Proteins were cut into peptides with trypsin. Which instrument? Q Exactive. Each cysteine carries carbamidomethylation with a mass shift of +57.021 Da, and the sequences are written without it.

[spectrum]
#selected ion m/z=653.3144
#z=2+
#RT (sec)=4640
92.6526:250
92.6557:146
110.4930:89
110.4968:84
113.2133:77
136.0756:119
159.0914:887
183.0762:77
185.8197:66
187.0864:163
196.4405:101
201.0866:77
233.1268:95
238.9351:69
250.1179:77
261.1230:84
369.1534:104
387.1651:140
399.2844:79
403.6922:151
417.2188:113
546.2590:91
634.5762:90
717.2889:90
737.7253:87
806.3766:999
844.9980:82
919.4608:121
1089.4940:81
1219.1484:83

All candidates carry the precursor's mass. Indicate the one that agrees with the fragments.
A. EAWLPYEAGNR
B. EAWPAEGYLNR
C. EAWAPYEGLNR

Result: A, EAWLPYEAGNR.

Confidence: 0.99
Assignments: 136.08 -> imm Y, 159.09 -> imm W, 183.08 -> b2-18, 201.09 -> b2, 233.13 -> int(PY-28), 261.12 -> int(PY), 369.15 -> b3-18, 387.17 -> b3, 403.69 -> y7(2+), 417.22 -> y4, 546.26 -> y5, 806.38 -> y7, 919.46 -> y8